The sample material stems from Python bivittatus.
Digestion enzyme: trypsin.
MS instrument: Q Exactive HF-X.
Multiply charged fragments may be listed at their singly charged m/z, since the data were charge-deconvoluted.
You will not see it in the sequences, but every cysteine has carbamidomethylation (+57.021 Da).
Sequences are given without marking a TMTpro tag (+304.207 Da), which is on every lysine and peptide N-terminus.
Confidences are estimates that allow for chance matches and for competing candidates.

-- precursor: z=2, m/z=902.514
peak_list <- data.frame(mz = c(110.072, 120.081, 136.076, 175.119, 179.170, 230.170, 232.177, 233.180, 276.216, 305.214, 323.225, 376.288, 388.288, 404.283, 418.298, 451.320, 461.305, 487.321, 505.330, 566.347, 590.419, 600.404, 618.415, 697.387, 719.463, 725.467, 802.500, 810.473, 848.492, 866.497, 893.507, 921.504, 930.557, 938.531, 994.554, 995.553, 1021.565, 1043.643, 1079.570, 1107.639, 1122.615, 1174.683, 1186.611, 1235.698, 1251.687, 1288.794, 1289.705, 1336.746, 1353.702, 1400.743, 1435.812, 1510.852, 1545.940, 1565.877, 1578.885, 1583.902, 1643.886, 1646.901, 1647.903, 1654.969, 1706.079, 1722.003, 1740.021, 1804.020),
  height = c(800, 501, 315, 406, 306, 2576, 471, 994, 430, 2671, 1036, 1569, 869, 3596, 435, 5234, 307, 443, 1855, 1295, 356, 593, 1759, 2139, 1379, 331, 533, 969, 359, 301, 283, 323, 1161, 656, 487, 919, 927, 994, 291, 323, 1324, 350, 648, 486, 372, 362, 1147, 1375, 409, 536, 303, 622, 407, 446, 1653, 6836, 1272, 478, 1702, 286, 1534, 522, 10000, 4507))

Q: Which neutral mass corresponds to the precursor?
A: Mass (neutral) 1803.013 Da, computed as (m/z − 1.00728) × 2.

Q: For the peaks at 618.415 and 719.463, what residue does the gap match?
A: Measured gap 101.048 versus residue mass 101.048: a match to threonine (T).

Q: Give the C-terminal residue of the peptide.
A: Lysine (K).

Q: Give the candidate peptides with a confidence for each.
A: VTITM[Oxidation]QIMDK
Certainty: almost certain, 99%
Other possibilities: none

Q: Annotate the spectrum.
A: 305.214 (cleaved tag) | 376.288 (a1) | 404.283 (b1) | 451.320 (y1) | 487.321 (b2-H2O) | 505.330 (b2) | 566.347 (y2) | 590.419 (a3) | 600.404 (b3-H2O) | 618.415 (b3) | 697.387 (y3) | 719.463 (b4) | 802.500 (b5-CH4SO) | 810.473 (y4) | 848.492 (b5-H2O) | 866.497 (b5) | 893.507 (prec-H2O 2+) | 921.504 (y5-NH3) | 930.557 (b6-CH4SO) | 938.531 (y5) | 994.554 (b6) | 1021.565 (y6-CH4SO) | 1043.643 (b7-CH4SO) | 1107.639 (b7) | 1122.615 (y7-CH4SO) | 1174.683 (b8-CH4SO) | 1186.611 (y7) | 1235.698 (y8-CH4SO) | 1289.705 (b9-CH4SO) | 1336.746 (y9-CH4SO) | 1353.702 (b9) | 1400.743 (y9) | 1804.020 (prec)